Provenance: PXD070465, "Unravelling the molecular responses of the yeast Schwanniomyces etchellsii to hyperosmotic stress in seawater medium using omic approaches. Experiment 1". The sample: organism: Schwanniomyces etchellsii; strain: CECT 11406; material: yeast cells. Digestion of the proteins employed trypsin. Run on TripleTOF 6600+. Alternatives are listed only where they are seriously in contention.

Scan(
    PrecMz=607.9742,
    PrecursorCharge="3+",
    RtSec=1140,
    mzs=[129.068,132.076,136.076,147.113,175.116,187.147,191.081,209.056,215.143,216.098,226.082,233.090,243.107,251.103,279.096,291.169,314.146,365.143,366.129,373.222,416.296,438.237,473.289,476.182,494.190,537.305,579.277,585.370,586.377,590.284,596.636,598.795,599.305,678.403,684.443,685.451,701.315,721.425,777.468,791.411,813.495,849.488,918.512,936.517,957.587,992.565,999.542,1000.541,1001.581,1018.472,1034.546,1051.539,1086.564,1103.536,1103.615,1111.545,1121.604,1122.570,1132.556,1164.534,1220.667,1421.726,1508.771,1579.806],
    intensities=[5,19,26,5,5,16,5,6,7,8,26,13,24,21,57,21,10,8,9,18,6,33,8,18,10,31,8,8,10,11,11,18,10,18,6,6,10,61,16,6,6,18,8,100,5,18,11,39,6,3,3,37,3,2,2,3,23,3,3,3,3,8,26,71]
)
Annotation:
| m/z | ion |
|---|---|
| 175.116 | y1 |
| 416.296 | y3 |
| 678.403 | y5 |
| 777.468 | y6 |
| 992.565 | y8 |
| 1121.604 | y9 |
| 1220.667 | y10 |
| 1421.726 | y12 |
| 1508.771 | y13 |
| 1579.806 | y14 |
| 243.107 | b2 |
| 314.146 | b3 |
| 701.315 | b7 |
| 226.082 | b2-NH3 |
Likeliest peptide: NQASSNVENTVFDIKR
How sure: 0.99
Runners-up: none found
PTMs: none
Explained intensity: 26%
Cleavages seen: 10 of 15
Observed mass: 1820.901 Da